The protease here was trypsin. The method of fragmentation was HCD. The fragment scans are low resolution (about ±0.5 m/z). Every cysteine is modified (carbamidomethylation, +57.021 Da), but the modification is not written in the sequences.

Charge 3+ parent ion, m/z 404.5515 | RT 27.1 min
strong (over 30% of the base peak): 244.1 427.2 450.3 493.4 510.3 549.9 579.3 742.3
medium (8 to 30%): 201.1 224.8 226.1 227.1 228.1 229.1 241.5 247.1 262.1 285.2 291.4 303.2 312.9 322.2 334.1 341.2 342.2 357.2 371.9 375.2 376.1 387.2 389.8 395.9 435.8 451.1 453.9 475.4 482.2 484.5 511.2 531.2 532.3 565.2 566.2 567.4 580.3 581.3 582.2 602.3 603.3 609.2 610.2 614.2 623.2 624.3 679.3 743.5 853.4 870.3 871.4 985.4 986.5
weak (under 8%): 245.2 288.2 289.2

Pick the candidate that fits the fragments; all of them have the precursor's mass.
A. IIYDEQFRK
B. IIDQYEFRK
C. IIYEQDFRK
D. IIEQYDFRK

B
Ion matches (b and y): 9 for A, 13 for B, 9 for C and 9 for D.

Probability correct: 99%
Identified fragments: 742.3 (y5) | 493.4 (y7(2+)) | 579.3 (y4) | 450.3 (y3) | 549.9 (y8(2+)) | 985.4 (y7) | 743.5 (y5+i) | 227.1 (b2) | 435.8 (y6(2+)) | 986.5 (y7+i) | 580.3 (y4+i) | 371.9 (y5(2+)) | 303.2 (y2) | 285.2 (y2-18)